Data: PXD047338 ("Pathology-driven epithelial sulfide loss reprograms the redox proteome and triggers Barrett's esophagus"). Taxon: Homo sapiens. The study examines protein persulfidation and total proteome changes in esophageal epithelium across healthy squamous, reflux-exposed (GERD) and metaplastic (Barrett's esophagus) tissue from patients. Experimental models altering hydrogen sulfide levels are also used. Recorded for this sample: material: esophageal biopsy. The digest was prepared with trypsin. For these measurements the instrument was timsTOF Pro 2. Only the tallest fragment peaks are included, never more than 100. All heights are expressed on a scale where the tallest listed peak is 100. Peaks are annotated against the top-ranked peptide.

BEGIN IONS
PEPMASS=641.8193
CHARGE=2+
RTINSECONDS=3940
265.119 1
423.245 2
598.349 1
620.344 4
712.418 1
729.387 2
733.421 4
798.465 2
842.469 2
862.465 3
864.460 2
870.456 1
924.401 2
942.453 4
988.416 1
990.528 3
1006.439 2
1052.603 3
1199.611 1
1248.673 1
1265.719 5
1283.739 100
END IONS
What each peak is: 620.344 = y5 | 733.421 = y6 +L | 862.465 = y7 +E | 990.528 = y8 +Q | 265.119 = a2
Best match: EYQELM[Oxidation]NVKL (confidence 90%)
Elemental formula: C56H91N13O19S
Calculated monoisotopic mass: 1281.6275 Da
Error: -2.7 ppm
Intensity explained: 10%
Backbone bonds with an ion: 4 of 9
Precursor neutral mass: 1281.624 Da
Peptide ends: one end was not made by the enzyme
Stretches of unproven order: E1-Y2, M6-L10